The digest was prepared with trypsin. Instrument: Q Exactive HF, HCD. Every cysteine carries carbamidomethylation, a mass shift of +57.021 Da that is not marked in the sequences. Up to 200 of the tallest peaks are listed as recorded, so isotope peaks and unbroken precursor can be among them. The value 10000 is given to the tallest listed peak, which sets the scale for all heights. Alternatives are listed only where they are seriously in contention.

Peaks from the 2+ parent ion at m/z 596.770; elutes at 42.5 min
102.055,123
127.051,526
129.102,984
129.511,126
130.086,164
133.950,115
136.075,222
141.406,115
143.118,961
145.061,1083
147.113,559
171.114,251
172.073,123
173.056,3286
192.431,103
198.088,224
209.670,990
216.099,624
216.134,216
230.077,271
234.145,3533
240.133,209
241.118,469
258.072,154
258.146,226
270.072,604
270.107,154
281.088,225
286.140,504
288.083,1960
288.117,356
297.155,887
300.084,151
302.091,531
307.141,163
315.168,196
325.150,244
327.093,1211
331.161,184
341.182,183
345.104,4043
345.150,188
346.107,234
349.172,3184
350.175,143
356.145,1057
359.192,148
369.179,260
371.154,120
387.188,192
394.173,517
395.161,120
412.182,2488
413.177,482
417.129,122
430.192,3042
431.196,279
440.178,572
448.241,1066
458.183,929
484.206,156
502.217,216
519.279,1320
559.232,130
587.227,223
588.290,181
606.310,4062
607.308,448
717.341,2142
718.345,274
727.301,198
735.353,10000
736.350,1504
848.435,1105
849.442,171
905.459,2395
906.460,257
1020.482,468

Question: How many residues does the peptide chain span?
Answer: Residues: 12.

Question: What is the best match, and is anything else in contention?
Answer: DGDGIESAVDSK (99%)

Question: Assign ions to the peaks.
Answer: imm E = 102.06 | y1-H2O+ = 129.10 | y1-NH3+ = 130.09 | int GI-CO = 143.12 | a2+ = 145.06 | y1+ = 147.11 | int GI = 171.11 | b2+ = 173.06 | y2-H2O+ = 216.13 | int GDG = 230.08 | y2+ = 234.15 | int SAV-H2O = 240.13 | int SAV = 258.15 | b3-H2O+ = 270.07 | int ESA-H2O = 270.11 | int DGI = 286.14 | b3+ = 288.08 | int ESA = 288.12 | b4-H2O+ = 327.09 | y3-H2O+ = 331.16 | b4+ = 345.10 | b4+ iso1 = 346.11 | y3+ = 349.17 | y3+ iso1 = 350.18 | int GIES = 387.19 | a5+ = 430.19 | a5+ iso1 = 431.20 | b5-H2O+ = 440.18 | y4+ = 448.24 | b5+ = 458.18 | y5+ = 519.28 | a6+ = 559.23 | b6+ = 587.23 | y6+ = 606.31 | y6+ iso1 = 607.31 | y7-H2O+ = 717.34 | y7-H2O+ iso1 = 718.35 | y7+ = 735.35 | y7+ iso1 = 736.35 | y8+ = 848.44 | y8+ iso1 = 849.44 | y9+ = 905.46 | y9+ iso1 = 906.46 | y10+ = 1020.48

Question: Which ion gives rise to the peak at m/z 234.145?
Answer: m/z 234.145 corresponds to y2+, i.e. the last 2 residues (SK), charge 1+.

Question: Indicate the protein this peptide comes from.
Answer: WPP domain-containing protein 1 (WPP1, Q9FMH6), residues 138 to 149; number of other genes with the same peptide: 2.

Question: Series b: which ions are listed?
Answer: b2, b3, b4, b5 and b6.

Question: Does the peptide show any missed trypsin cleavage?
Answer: No, none.